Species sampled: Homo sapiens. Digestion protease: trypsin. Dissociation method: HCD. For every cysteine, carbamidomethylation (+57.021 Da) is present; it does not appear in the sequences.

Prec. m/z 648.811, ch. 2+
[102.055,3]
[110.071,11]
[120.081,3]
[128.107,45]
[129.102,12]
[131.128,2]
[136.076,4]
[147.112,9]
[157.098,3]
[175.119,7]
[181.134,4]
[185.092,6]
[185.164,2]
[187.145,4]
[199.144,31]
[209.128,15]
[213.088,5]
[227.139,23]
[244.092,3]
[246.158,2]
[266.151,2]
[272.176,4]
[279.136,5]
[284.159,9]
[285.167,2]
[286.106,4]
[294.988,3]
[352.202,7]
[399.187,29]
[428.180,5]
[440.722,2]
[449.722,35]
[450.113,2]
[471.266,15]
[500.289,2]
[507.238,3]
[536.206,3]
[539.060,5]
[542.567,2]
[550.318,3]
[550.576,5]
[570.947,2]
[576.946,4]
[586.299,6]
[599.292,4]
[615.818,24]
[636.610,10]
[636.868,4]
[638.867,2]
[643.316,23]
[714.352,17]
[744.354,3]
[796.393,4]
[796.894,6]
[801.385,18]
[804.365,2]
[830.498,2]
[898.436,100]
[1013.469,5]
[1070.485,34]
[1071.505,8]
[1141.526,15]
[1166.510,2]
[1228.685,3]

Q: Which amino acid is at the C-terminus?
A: The residue is arginine (R).

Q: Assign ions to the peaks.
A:
y1	175.119
y2	272.176
y5	471.266
y6	586.299
y7	643.316
y8	714.352
y9	801.385
y10	898.436
y10++	449.722
y11	1013.469
y11++	507.238
y12	1070.485
y13	1141.526
b2	227.139
b3	284.159
b4	399.187
y10-H2O++	440.722
b2-H2O	209.128
b3-H2O	266.151
a1	128.107
a2	199.144
PS-CO internal	157.098
PS internal	185.092
DP internal	213.088
AGD internal	244.092
PSAGD internal	428.180

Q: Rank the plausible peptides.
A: [Acetyl]-LAGDPSAGDGAAPR
Confidence: almost certain

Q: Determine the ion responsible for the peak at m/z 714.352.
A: Peak at m/z 714.352, assigned y8: the last 8 residues (AGDGAAPR), charge 1+.

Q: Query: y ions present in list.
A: y1, y2, y5, y6, y7, y8, y9, y10, y11, y12 and y13.

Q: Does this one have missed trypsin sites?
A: No missed cleavages.